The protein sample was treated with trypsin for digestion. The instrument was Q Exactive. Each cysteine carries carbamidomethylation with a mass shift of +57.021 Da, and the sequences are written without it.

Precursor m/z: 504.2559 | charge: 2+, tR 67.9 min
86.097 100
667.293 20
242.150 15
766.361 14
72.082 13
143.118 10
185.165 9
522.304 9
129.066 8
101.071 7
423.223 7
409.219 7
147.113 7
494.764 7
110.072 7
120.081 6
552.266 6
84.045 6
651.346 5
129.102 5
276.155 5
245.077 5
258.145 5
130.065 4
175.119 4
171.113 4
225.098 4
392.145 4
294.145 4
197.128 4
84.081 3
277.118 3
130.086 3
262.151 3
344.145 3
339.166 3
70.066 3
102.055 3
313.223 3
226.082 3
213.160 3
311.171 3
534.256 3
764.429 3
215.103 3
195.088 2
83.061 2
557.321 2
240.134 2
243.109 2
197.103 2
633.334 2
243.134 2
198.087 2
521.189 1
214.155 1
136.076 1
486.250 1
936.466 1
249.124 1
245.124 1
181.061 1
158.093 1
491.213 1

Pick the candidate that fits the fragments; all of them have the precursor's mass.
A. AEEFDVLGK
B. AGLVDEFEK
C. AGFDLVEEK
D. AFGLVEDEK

Selected: B, AGLVDEFEK.

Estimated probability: 0.99
Matched peaks:
72.08: Imm-V
84.05: Imm-E-H2O
84.08: Imm-K-NH3
86.10: Imm-L/I
101.07: a2
102.06: Imm-E
120.08: Imm-F
129.07: b2
129.10: y1-H2O
130.09: y1-NH3
143.12: internal GL-CO
147.11: y1
171.11: internal GL
185.17: internal LV-CO
213.16: internal LV
214.16: a3
215.10: internal VD
242.15: b3
245.08: internal DE
249.12: internal EF-CO
258.15: y2-H2O
276.16: y2
277.12: internal EF
344.15: internal VDE
392.15: internal DEF
423.22: y3
491.21: internal VDEF
521.19: internal DEFE
534.26: y4-H2O
552.27: y4
667.29: y5
766.36: y6
936.47: y8